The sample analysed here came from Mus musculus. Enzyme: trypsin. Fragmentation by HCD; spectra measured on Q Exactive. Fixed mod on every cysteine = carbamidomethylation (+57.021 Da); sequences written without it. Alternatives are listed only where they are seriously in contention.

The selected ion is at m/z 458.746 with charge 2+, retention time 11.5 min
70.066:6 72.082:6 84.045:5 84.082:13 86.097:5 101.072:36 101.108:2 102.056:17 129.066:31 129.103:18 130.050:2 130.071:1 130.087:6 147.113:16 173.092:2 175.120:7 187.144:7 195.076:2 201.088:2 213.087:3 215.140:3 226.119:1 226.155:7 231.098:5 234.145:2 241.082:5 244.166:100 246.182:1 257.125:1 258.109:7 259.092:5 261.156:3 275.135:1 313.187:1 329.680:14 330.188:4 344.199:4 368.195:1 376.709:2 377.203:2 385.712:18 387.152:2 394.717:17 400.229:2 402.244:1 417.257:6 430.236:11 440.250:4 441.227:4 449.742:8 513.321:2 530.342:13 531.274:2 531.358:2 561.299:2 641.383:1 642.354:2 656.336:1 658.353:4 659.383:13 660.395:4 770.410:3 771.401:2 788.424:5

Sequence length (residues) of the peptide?
The peptide is 8 residues long.

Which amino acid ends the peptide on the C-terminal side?
Lysine, symbol K.

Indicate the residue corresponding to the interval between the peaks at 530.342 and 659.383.
The two peaks differ by 129.041; this matches glutamate (E), residue mass 129.043.

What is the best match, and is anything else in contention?
GAEELRNK - 99%

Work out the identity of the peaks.
y1	147.11
y2	261.16
y3	417.26
y4	530.34
y5	659.38
y6	788.42
y6^2+	394.72
y7^2+	430.24
b2	129.07
b3	258.11
b4	387.15
b6	656.34
y1-H2O	129.10
y1-NH3	130.09
y3-NH3	400.23
y4-NH3	513.32
y5-NH3	642.35
y6-H2O	770.41
y6-NH3	771.40
y6-H2O^2+	385.71
a2	101.07
precursor-H2O^2+	449.74
int. AE-CO	173.09
int. AE	201.09
int. EE-CO	231.10
int. EE-H2O	241.08
int. EE	259.09
imm(E-H2O)	84.05
imm(K-NH3)	84.08
imm(L/I)	86.10
imm(K)	101.11
imm(E)	102.06
b2 isotope	130.07

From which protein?
17-beta-hydroxysteroid dehydrogenase type 6 (Hsd17b6, Q9R092), residues 65 to 72; number of other genes with the same peptide: 5.

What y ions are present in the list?
y1, y2, y3, y4, y5, y6 and y7.